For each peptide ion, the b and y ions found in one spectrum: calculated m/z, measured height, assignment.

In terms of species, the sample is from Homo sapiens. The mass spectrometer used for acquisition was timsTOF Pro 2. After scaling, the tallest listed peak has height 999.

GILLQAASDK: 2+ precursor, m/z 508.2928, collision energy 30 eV
284.197 657 b3
349.172 315 y3
397.281 150 b4
420.209 999 y4
491.246 903 y5
619.305 630 y6
732.389 917 y7
845.473 862 y8

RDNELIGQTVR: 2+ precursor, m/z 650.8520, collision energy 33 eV
272.135 749 b2
386.178 999 b3
515.221 520 b4
560.315 208 y5
628.305 895 b5
673.399 791 y6
741.389 624 b6
786.483 458 y7
798.410 208 b7
1027.517 229 b9
1029.569 458 y9
1126.585 437 b10

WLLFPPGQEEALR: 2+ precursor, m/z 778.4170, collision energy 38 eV
300.171 999 b2
359.240 637 y3
413.255 348 b3
488.283 333 y4
560.323 984 b4
617.325 333 y5
754.429 333 b6
802.405 492 y7
811.450 956 b7
899.458 376 y8
996.511 782 y9
1143.579 159 y10
1256.663 290 y11

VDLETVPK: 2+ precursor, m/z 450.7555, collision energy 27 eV
215.103 526 b2
244.166 762 y2
328.187 644 b3
343.234 368 y3
444.282 408 y4
558.277 302 b5
573.324 999 y5
686.408 907 y6
801.435 894 y7

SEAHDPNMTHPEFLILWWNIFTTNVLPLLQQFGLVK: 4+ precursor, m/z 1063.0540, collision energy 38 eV
359.265 145 y3
425.178 145 b4
540.205 840 b5
571.850 796 y10 2+
628.392 767 y11 2+
691.414 348 y6
785.472 999 y14 2+
819.472 145 y7
835.996 362 y15 2+
860.393 666 b15 2+
1009.975 825 b17 2+
1142.693 159 y10

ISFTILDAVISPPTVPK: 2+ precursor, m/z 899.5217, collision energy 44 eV
244.166 999 y2
449.239 753 b4
541.334 688 y5
562.324 655 b5
638.387 360 y6
725.419 197 y7
838.503 573 y8
937.572 508 y9
1008.609 688 y10

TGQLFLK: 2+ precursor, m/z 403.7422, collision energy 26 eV
260.197 819 y2
287.135 662 b3
400.219 277 b4
407.265 999 y3
520.349 831 y4
547.287 361 b5
648.408 698 y5
705.429 806 y6

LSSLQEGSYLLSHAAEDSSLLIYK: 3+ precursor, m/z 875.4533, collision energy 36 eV
201.123 160 b2
288.155 999 b3
401.239 284 b4
529.298 160 b5
536.344 469 y4
658.341 987 b6
673.851 654 y12 2+
717.367 654 y13 2+
743.880 284 b14 2+
773.909 493 y14 2+
802.394 136 b8
901.434 592 b17 2+
955.499 801 y17 2+
984.010 296 y18 2+
988.466 617 b19 2+
1048.531 321 y19 2+
1078.542 333 b10
1101.550 358 b21 2+
1112.560 382 y20 2+
1138.599 271 y10
1191.626 321 b11
1212.618 506 y22 2+

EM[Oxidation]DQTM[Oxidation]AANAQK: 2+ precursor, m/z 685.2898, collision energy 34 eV
275.171 747 y2
277.085 425 b2
346.208 779 y3
392.112 79 b3
460.251 999 y4
520.171 212 b4
531.289 732 y5
602.326 732 y6
621.218 496 b5
749.361 527 y7
768.254 307 b6
839.291 315 b7
850.409 708 y8
910.328 212 b8
1093.494 393 y10
1095.408 299 b10

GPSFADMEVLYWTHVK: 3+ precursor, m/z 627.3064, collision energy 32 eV
335.687 788 y5 2+
383.240 322 y3
389.182 477 b4
417.219 666 y6 2+
473.761 566 y7 2+
484.288 566 y4
575.246 333 b6
670.367 999 y5
706.286 289 b7
710.850 677 y11 2+
746.369 621 y12 2+
833.430 932 y6
835.329 278 b8
863.419 500 y14 2+
934.398 389 b9
946.515 721 y7
1045.583 122 y8
1174.625 411 y9

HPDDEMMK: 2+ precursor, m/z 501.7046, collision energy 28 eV
235.119 236 b2
350.146 999 b3
409.194 372 y3
465.173 100 b4
538.236 327 y4
594.215 645 b5
653.263 363 y5
725.256 718 b6
768.290 763 y6
856.296 100 b7
865.343 490 y7